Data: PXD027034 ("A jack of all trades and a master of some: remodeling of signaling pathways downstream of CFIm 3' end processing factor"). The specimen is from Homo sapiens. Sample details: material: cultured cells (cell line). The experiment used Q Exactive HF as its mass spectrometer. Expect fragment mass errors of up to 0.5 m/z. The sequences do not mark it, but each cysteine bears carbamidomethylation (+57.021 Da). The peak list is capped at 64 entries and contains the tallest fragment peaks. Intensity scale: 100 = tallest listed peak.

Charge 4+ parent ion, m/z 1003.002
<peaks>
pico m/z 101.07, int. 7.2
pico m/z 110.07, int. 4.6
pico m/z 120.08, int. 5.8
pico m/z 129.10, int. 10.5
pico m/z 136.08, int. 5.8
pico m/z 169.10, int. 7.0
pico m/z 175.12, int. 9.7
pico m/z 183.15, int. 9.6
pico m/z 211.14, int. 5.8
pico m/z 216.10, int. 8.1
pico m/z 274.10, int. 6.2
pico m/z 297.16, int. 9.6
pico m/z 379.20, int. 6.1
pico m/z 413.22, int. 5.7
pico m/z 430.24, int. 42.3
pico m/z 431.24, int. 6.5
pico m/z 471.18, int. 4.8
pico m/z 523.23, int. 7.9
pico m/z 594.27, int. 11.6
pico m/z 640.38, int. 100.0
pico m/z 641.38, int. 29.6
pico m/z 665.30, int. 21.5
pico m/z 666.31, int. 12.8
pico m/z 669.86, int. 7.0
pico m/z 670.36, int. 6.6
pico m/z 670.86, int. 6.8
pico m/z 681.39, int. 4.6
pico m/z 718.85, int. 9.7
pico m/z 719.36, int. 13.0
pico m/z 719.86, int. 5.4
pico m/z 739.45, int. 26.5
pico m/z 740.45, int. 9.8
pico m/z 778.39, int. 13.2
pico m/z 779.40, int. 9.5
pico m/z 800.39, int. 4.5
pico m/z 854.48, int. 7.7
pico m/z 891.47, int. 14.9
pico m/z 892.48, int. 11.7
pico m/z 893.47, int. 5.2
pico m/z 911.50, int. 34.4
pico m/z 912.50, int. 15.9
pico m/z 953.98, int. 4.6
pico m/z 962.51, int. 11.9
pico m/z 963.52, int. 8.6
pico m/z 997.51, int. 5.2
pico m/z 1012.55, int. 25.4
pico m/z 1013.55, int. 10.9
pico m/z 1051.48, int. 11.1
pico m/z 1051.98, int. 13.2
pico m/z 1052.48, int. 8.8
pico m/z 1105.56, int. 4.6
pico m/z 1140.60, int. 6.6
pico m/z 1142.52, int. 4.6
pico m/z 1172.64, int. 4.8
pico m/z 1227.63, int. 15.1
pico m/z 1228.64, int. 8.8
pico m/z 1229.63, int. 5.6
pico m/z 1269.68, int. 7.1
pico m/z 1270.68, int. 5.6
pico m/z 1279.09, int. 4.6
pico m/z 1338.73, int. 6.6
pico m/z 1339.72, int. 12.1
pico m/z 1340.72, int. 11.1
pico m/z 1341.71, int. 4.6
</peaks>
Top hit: not identified
Measured neutral mass: 4007.979 Da